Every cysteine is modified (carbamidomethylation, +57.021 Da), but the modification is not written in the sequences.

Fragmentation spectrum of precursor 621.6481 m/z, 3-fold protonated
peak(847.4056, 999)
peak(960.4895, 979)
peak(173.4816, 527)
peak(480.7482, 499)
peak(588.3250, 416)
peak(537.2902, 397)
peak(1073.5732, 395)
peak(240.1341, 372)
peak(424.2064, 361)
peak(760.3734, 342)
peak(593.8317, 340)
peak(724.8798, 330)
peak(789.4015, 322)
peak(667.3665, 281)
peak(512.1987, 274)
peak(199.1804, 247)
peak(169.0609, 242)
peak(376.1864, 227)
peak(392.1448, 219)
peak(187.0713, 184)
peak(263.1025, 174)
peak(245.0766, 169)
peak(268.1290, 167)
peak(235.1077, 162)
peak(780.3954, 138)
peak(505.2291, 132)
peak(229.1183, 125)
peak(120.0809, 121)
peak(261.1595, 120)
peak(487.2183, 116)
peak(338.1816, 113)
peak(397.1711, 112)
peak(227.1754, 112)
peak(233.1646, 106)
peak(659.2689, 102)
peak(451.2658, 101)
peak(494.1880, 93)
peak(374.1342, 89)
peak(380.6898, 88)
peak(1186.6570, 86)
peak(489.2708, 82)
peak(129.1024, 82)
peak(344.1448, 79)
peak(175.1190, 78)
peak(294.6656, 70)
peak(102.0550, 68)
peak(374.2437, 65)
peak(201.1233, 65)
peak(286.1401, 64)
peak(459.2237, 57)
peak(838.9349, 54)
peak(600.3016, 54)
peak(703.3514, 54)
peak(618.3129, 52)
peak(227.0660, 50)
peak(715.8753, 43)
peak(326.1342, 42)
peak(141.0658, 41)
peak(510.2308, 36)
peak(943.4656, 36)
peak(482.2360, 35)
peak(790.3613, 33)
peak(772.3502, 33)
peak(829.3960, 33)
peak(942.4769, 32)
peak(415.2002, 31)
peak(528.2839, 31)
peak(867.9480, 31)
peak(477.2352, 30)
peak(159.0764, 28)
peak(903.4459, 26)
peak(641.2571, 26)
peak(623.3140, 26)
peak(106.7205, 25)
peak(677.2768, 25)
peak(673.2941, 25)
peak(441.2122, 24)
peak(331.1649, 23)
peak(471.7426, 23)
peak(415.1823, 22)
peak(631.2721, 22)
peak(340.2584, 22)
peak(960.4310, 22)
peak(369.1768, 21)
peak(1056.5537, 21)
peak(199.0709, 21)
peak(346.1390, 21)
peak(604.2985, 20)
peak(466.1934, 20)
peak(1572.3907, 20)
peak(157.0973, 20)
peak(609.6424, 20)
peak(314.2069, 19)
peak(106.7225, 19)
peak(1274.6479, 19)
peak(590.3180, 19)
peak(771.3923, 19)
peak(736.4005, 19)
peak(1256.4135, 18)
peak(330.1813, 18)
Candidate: EGVEDFLILSGDHLYR
Confidence in the match: very high, 99%
Molecular formula: C84H127N21O27
Calculated mass: 1861.9210 Da
Matched intensity: 85%
Backbone bonds with an ion: 14 of 15
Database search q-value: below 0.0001
Protein: Glucose-1-phosphate adenylyltransferase (STA6, Q9LLL6)
Location: 198-213
Observed mass: 1861.922 Da
Annotation: 102.0550 a1; 120.0809 imm. F; 129.1024 int. GV-CO; 157.0973 int. GV; 159.0764 a2; 169.0609 b2-H2O; 175.1190 y1; 187.0713 b2; 199.1804 int. LI-CO; 201.1233 int. LS; 227.0660 int. ED-H2O; 227.1754 int. LI; 229.1183 int. VE; 233.1646 int. FL-CO; 235.1077 int. DF-CO; 245.0766 int. ED; 261.1595 int. FL; 263.1025 int. DF; 268.1290 b3-H2O; 286.1401 b3; 294.6656 y4²⁺; 314.2069 int. ILS; 326.1342 int. VED-H2O; 338.1816 y2; 340.2584 int. LIL; 344.1448 int. VED; 374.1342 int. EDF-H2O; 374.2437 int. FLI; 376.1864 int. DFL; 380.6898 y6²⁺; 392.1448 int. EDF; 397.1711 b4-H2O; 415.1823 b4; 415.2002 y7-H2O²⁺; 424.2064 y7²⁺; 451.2658 y3; 471.7426 y8-H2O²⁺; 480.7482 y8²⁺; 489.2708 int. DFLI; 505.2291 int. EDFL; 512.1987 b5-H2O; 528.2839 y9-H2O²⁺; 537.2902 y9²⁺; 588.3250 y4; 593.8317 y10²⁺; 659.2689 b6-H2O; 667.3665 y11²⁺; 677.2768 b6; 703.3514 y5; 715.8753 y12-H2O²⁺; 724.8798 y12²⁺; 760.3734 y6; 772.3502 b7-H2O; 780.3954 y13-H2O²⁺; 789.4015 y13²⁺; 790.3613 b7; 829.3960 y7-H2O; 838.9349 y14²⁺; 847.4056 y7; 903.4459 b8; 942.4769 y8-H2O; 943.4656 y8-NH3; 960.4895 y8; 1056.5537 y9-NH3; 1073.5732 y9; 1186.6570 y10

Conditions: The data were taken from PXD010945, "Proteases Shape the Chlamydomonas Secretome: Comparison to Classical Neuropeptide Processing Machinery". Source organism: Chlamydomonas reinhardtii. Experimental condition: material: soluble secretome of mating gametes; extract: SDS-PAGE gel slice, tryptic digest. Proteins were proteolysed with trypsin. Spectra were recorded on Orbitrap Fusion using HCD fragmentation.